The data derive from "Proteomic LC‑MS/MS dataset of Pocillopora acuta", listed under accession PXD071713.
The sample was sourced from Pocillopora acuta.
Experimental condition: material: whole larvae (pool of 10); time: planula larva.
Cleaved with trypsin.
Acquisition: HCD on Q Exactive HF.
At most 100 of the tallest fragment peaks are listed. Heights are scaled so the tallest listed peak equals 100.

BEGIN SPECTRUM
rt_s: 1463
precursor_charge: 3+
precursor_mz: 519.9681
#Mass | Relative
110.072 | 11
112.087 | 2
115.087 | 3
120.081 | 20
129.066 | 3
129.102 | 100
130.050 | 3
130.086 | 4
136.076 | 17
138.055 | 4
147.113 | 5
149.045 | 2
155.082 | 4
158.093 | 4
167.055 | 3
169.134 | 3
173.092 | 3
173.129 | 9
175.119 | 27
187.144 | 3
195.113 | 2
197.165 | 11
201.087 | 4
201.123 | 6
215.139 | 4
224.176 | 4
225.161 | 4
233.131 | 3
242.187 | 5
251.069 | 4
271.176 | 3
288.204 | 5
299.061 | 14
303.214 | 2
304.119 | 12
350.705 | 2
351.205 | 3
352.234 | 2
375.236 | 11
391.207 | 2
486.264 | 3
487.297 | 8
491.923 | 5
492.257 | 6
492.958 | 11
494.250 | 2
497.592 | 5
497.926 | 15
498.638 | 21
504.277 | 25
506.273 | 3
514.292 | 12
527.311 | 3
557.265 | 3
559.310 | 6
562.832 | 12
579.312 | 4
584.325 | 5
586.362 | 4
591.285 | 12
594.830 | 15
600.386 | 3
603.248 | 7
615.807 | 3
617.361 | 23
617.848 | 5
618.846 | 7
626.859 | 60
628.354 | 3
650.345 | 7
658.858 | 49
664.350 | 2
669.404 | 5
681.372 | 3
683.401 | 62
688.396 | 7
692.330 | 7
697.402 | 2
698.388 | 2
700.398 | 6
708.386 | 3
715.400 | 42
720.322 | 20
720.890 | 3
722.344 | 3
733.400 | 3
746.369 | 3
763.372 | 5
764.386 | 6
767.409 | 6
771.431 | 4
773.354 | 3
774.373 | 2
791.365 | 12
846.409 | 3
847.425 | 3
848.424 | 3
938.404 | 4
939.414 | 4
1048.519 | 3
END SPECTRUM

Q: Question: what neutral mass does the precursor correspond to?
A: The neutral mass is 1556.882 Da, from (m/z − 1.00728) × 3.

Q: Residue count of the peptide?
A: It contains 13 residues.

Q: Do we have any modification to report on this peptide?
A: Yes, namely oxidation on M8.

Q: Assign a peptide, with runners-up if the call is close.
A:
1. KLQALRDM(+15.99)ANLLR - high, 99%

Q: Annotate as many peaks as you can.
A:
  175.119 y1
  288.204 y2
  586.362 y5
  733.400 y6
  848.424 y7
  559.310 y9++
  594.830 y10++
  658.858 y11++
  715.400 y12++
  242.187 b2
  579.312 b10++
  158.093 y1-NH3
  271.176 y2-NH3
  669.404 y6-CH4SO
  494.250 y8-NH3++
  527.311 y9-CH4SO++
  562.832 y10-CH4SO++
  626.859 y11-CH4SO++
  650.345 y11-NH3++
  683.401 y12-CH4SO++
  224.176 b2-H2O
  225.161 b2-NH3
  352.234 b3-H2O
  498.638 p-CH4SO+++
  514.292 p-NH3+++
  112.087 Imm-R-NH3
Likely interfering peptide: RYAEAEAM(+15.99)IESLR (3+), giving y3 375.236, b3 391.207, y4 504.277, b5 591.285, y5 617.361, b7 791.365, b8 938.404